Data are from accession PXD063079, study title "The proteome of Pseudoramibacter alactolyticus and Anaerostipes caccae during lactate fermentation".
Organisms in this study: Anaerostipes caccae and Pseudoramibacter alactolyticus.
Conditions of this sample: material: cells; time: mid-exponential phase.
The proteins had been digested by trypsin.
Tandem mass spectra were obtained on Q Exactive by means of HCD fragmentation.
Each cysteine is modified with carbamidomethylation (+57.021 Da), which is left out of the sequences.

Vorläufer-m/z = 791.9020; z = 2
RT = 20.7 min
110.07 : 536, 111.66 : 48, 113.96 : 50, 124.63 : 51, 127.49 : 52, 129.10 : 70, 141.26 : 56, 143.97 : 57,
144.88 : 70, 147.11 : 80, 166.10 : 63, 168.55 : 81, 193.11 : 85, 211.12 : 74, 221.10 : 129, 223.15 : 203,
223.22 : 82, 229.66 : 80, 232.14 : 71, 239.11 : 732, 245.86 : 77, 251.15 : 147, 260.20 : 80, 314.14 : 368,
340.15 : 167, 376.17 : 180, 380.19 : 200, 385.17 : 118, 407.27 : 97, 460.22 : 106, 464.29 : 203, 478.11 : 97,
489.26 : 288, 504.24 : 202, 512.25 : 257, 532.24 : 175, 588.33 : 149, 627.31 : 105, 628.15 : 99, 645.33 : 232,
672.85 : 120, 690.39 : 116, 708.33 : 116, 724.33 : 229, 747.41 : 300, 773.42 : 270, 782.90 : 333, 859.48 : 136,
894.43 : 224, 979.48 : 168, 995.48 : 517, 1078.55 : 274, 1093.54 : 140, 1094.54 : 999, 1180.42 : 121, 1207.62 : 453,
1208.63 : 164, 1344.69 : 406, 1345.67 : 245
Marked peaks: none
Candidate: no confident match
Observed mass: 1581.789 Da